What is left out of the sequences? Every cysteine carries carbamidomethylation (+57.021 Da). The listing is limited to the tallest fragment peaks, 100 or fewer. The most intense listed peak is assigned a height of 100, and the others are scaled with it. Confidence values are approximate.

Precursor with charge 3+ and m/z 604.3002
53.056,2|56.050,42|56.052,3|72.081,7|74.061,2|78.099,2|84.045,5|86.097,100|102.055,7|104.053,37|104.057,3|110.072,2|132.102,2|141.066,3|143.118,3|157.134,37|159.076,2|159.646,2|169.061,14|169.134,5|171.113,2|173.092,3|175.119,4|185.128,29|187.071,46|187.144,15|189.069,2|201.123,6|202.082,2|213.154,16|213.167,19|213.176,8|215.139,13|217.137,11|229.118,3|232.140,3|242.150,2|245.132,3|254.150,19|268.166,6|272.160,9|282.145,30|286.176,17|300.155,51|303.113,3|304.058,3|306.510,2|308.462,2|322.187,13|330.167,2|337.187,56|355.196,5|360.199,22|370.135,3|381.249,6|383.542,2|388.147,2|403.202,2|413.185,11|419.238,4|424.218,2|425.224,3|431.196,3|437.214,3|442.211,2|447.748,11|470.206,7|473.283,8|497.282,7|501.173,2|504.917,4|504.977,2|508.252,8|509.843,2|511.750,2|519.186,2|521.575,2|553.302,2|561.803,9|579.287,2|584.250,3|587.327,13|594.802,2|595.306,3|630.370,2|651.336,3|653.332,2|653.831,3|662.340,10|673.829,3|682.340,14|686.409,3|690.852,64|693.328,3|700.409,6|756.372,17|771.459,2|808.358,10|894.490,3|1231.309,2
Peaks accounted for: y1 +R = 175.119; y2 +G = 232.140; y4 +GA = 360.199; y5 +I = 473.283; y6 +N = 587.327; y7 +L = 700.409; y8++ +H = 419.238; y9 +G = 894.490; y9++ = 447.748; y10++ +V = 497.282; y11++ +E = 561.803; y13++ +NS = 662.340; y14++ +G = 690.852; y15++ +M = 756.372; b2 +EG = 187.071; b3 +L = 300.155; b4 +M = 431.196; y13-H2O++ = 653.332; y13-NH3++ = 653.831; y14-NH3++ = 682.340; b2-H2O = 169.061; b3-H2O = 282.145; b4-H2O = 413.185; b5-H2O = 470.206; b6-H2O = 584.250; a1 = 102.055; a2 = 159.076; a3 = 272.160; a4 = 403.202; internal GL-CO = 143.118; internal GL = 171.113; internal MG = 189.069; internal EV-CO = 201.123; internal NS = 202.082; internal LM-CO = 217.137; internal EV = 229.118; internal IGA = 242.150; internal LM = 245.132; internal MGN = 303.113; internal GNSE = 388.147; imm. V = 72.081; imm. E-H2O = 84.045; imm. L/I = 86.097; imm. M = 104.053; imm. H = 110.072
Candidates, best first:
* EGLMGNSEVGHLNIGAGR	99%
Mods: none | Formula: C74H123N25O26S | Calculated monoisotopic mass: 1809.8792 Da | Explained intensity: 58% | Backbone bonds with an ion: 14 of 17 | Precursor neutral mass: 1809.879 Da
Probably co-isolated: AITIDNAADFR (2+, m/z 603.81): b2 = 185.128; b3 = 286.176; y2 = 322.187; y3 = 437.214; y4 = 508.252; y5 = 579.287; y6 = 693.328; y7 = 808.358

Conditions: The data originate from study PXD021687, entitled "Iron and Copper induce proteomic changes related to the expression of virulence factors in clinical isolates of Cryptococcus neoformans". The sample derives from Cryptococcus neoformans VNI. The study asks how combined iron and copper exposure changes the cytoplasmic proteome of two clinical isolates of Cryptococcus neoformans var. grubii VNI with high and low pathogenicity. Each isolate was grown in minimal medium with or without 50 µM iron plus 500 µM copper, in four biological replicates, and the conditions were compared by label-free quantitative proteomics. Experimental condition: strain: clinical isolate 2807 (VNI); material: cytoplasmic protein extract of yeast cells; medium: minimal medium. Digestion was done with trypsin. The experiment used Q Exactive HF as its mass spectrometer.